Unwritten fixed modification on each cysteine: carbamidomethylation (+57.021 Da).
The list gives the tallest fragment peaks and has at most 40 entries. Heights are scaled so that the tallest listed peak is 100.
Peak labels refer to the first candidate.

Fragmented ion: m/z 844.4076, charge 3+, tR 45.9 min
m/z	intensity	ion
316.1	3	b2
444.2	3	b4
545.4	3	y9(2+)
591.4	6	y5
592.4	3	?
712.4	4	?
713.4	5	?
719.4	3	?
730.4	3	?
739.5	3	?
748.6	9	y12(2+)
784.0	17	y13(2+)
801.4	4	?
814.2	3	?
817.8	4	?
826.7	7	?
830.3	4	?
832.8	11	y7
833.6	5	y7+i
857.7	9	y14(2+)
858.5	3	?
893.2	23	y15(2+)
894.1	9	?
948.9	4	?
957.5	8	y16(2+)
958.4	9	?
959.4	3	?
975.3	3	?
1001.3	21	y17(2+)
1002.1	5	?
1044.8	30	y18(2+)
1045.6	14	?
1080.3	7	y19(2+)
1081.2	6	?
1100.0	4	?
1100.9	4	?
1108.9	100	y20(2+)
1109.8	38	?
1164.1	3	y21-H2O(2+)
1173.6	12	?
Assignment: WEGASSEAFADQYEQLKPSFIK, 99%
Modified residues: none
Formula: C116H167N27O37
Calculated monoisotopic mass: 2530.2016 Da
Matched intensity: 62%
Cleavages seen: 12 of 21
Organism: Bacillus subtilis
Cleavage: one end was not made by the enzyme
Residues whose order the peaks leave open: W1-E2, D11-Y13, E14-Q15, L16-K17, P18-K22

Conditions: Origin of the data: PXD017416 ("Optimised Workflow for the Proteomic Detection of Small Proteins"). Sample organism: Bacillus subtilis subsp. subtilis str. 168. Sample details: strain: 168 trp+; material: cells (intracellular proteins); extract: Lys-C digest; method: LTQ Orbitrap Elite, CID. Fragmentation = CID. Fragment m/z values are accurate only to about 0.5.